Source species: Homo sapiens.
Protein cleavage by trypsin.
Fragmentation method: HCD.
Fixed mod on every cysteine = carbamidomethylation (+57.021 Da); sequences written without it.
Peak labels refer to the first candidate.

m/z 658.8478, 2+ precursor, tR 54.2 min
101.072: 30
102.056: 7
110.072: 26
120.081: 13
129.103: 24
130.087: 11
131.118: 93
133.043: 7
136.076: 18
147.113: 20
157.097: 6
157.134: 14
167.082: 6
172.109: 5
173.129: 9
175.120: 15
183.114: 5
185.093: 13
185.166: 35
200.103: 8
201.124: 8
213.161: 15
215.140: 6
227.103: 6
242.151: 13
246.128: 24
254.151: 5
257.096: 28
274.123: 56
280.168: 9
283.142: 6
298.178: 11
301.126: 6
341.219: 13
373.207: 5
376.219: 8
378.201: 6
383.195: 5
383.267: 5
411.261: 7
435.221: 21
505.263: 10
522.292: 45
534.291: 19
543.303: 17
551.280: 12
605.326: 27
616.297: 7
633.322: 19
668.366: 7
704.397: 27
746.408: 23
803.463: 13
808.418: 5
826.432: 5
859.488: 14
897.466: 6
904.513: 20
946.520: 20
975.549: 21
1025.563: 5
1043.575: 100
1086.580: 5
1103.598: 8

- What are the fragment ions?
  immonium Q = 101.072 | immonium E = 102.056 | y(1)-H2O = 129.103 | y(1)-NH3 = 130.087 | immonium C(cam) = 133.043 | y(1) = 147.113 | y(2)-NH3 = 201.124 | a(2) = 246.128 | b(2) = 274.123 | PSL-H2O internal = 280.168 | PSL internal = 298.178 | y(4) = 376.219 | PSLI internal = 411.261 | y(5) = 505.263 | y(10)^2 = 522.292 | y(6)-NH3 = 616.297 | y(6) = 633.322 | PSLIQE internal = 668.366 | y(7) = 746.408 | y(8) = 859.488 | y(9) = 946.520 | y(10)-H2O = 1025.563 | y(10) = 1043.575

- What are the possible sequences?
  * LCPSLIQESAAK (very strong)
Another precursor seems to contribute: VLQATVVAVGSGSK, 2+, precursor 658.38. Ions: b(2) = 213.161 | b(3) = 341.219 | y(4) = 378.201 | y(5) = 435.221 | y(6) = 534.291 | y(7) = 605.326 | y(8) = 704.397 | y(9) = 803.463 | y(10) = 904.513 | y(11) = 975.549